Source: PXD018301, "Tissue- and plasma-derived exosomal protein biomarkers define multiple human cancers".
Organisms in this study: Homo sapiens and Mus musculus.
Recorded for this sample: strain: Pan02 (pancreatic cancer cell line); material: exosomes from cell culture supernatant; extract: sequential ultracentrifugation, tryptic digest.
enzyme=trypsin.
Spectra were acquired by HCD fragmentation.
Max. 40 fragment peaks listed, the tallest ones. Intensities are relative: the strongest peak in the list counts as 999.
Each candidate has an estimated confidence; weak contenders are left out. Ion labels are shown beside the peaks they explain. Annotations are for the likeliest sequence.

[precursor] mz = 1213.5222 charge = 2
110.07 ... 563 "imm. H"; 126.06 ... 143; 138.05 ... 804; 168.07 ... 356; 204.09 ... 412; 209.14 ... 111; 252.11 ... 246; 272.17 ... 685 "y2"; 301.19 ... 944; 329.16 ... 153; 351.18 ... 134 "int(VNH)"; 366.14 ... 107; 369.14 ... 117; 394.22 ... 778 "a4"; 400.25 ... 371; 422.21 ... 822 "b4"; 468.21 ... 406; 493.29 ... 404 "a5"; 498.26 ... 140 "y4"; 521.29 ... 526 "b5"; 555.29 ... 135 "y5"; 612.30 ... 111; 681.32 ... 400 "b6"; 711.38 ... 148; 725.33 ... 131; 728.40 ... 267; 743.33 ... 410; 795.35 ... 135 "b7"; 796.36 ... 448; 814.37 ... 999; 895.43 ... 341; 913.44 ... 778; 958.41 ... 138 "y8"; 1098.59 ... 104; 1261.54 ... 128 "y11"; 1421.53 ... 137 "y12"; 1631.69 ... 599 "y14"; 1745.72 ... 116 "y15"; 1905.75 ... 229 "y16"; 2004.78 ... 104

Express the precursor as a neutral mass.
Using (m/z − 1.00728) × 2, the mass is 2425.030 Da.

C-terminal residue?
Arginine, symbol R.

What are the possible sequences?
AVNHVC[+57.0215]NPLC[+57.0215]SSEGC[+57.0215]WGPEPR, probability 99%